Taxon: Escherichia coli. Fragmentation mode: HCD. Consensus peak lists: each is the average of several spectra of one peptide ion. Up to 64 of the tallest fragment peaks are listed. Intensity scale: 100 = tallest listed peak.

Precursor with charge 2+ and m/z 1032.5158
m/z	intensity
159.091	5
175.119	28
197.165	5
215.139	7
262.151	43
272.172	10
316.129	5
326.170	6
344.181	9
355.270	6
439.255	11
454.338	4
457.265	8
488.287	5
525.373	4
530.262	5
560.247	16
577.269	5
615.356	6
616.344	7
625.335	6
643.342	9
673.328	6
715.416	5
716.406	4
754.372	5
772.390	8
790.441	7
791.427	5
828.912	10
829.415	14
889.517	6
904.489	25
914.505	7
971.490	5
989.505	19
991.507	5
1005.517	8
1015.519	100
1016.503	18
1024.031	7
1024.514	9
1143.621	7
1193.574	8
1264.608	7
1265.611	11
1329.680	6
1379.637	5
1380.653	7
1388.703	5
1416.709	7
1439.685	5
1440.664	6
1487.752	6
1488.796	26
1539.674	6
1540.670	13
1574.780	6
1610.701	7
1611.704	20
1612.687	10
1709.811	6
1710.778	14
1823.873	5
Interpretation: LTFESGTDADIAQVQVQNK
ID confidence: 90%
Alternative assignments: -
Share of listed intensity explained: 5%
Source protein: Multidrug efflux pump subunit AcrB (acrB, P31224)
Position in protein: 92-110
Organism: Escherichia coli
Annotated peaks: 488.287 = y4 | 616.344 = y5 | 715.416 = y6 | 914.505 = y8 | 215.139 = b2